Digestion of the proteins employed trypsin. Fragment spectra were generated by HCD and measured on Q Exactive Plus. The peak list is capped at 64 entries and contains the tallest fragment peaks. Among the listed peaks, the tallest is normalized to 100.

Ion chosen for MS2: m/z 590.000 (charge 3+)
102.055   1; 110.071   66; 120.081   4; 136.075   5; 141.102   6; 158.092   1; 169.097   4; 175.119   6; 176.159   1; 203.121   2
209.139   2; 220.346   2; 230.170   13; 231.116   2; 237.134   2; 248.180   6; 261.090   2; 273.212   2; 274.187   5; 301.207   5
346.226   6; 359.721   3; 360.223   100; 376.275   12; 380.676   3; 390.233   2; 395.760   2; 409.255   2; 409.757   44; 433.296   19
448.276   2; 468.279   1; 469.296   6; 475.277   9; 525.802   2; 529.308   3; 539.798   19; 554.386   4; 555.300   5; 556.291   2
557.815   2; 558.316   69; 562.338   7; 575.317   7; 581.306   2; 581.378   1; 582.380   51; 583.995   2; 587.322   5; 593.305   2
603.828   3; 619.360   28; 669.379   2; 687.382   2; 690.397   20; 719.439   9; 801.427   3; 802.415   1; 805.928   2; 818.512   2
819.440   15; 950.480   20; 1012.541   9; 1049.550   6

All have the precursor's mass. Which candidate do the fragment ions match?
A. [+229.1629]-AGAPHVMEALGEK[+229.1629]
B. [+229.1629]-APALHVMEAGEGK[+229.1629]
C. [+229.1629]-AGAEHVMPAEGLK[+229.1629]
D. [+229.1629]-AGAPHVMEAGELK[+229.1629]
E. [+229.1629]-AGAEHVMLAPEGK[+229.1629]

Choose B, [+229.1629]-APALHVMEAGEGK[+229.1629]. A count of matched b and y ions gives 4 for A, 19 for B, 3 for C, 2 for D and 7 for E.

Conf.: high
Marked peaks:
immonium E: 102.06
immonium H: 110.07
int. PA-CO: 141.10
int. PA: 169.10
int. VM-CO: 203.12
int. HV-CO: 209.14
cleaved tag: 230.17
int. VM: 231.12
int. HV: 237.13
int. ME: 261.09
a1: 273.21
b1: 301.21
b5++: 360.22
y1: 376.28
b6++: 409.76
y2: 433.30
b3: 469.30
b7++: 475.28
b8++: 539.80
a4: 554.39
y3: 562.34
b9++: 575.32
b4: 582.38
prec-H2O+++: 584.00
b10++: 603.83
y4: 619.36
y5: 690.40
b5: 719.44
y6-H2O: 801.43
y6-NH3: 802.42
b6: 818.51
y6: 819.44
y7: 950.48
y8: 1049.55